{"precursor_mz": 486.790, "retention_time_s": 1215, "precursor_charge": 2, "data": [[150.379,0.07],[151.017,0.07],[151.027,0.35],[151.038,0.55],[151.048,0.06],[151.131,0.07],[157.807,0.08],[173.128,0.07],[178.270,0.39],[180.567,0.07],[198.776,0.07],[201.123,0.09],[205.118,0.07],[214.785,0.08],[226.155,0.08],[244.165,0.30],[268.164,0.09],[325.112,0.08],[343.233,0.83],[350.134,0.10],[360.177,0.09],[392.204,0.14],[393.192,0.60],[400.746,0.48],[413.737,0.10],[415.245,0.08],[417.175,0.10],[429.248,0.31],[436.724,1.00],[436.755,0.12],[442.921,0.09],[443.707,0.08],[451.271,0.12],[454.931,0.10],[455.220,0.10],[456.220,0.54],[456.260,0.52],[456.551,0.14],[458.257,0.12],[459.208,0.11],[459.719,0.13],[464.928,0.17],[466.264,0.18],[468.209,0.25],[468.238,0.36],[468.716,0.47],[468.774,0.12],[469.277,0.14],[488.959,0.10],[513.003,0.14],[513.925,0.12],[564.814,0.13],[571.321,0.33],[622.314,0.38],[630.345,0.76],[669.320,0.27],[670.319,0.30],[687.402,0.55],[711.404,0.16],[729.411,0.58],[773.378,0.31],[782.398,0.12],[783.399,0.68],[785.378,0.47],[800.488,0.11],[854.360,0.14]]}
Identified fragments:
244.17 y2 +PK
343.23 y3 +V
458.26 y4 +D
687.40 y6 +TK
800.49 y7 +L
400.75 y7 2+
451.27 y8 2+ +T
630.35 b6
729.41 b7 +V
413.74 b8 2+ +P
226.16 y2-H2O
268.16 b3-H2O
711.40 b7-H2O
Rank 1: ATLTKDVPK
Certainty: 99%
Next best: none in contention
PTMs: none
Calculated mass: 971.5651 Da
Intensity explained: 27%
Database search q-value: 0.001
Protein match: Kazrin (KAZN, Q674X7)
Species: Homo sapiens
Neutral mass: 971.565 Da

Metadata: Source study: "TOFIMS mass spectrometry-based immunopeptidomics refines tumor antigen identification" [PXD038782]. Source organism: Homo sapiens. Sample conditions: extract: HLA ligand immunoaffinity purification; method: Orbitrap Fusion Lumos DDA. A protease was not used on the sample before the peptides were measured. Dissociation method: CID.